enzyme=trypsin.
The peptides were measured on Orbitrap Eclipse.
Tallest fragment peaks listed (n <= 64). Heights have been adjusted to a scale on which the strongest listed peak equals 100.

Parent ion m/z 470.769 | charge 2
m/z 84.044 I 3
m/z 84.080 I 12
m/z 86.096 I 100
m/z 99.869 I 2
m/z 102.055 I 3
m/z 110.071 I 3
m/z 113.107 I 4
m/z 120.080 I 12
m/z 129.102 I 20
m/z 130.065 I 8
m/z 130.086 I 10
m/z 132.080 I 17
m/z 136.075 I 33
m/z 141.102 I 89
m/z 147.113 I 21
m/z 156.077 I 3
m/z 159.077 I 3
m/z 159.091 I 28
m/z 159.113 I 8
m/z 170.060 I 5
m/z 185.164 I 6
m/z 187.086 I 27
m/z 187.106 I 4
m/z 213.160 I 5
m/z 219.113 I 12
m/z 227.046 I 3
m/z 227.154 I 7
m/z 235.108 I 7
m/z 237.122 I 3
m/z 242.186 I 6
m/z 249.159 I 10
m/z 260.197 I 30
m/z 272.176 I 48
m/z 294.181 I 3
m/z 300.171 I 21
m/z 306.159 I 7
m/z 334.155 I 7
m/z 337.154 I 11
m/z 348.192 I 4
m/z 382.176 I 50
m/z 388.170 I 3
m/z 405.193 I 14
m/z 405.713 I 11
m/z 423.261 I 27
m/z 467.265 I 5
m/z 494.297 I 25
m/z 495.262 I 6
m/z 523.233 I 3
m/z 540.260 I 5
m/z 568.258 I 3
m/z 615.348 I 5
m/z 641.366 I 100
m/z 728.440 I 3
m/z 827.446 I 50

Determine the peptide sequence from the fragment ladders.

The precursor ion (m/z 470.769, charge 2+) has a neutral mass of 939.523 Da.

From a start of water plus a proton (19.018), the y ions read from the C-terminal end:
y1 147.113: +128.095 = K
y2 260.197: +113.084 = L/I
y3 423.261: +163.064 = Y
y4 494.297: +71.036 = A
y5 641.366: +147.069 = F
y6 827.446: +186.080 = W
What is left from the last y ion to MH+: 113.08 = L/I

Calculated mass 939.522 Da; matched peptide LWFAYLK. Caveat: nothing in these steps tells L from I.

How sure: firm
Peak annotations:
y1 147.113
y2 260.197
y3 423.261
y4 494.297
y5 641.366
y6 827.446
b2 300.171
y1-H2O 129.102
y1-NH3 130.086
y2-H2O 242.186
y6-NH3++ 405.713
a2 272.176
internal FA 219.113
internal AY 235.108
internal WF-CO 306.159
internal WF 334.155
internal AYL 348.192
internal FAY 382.176
internal WFA 405.193
internal FAYL 495.262
internal WFAY 568.258
imm(K-NH3) 84.080
imm(L/I) 86.096
imm(F) 120.080
imm(Y) 136.075
imm(W) 159.091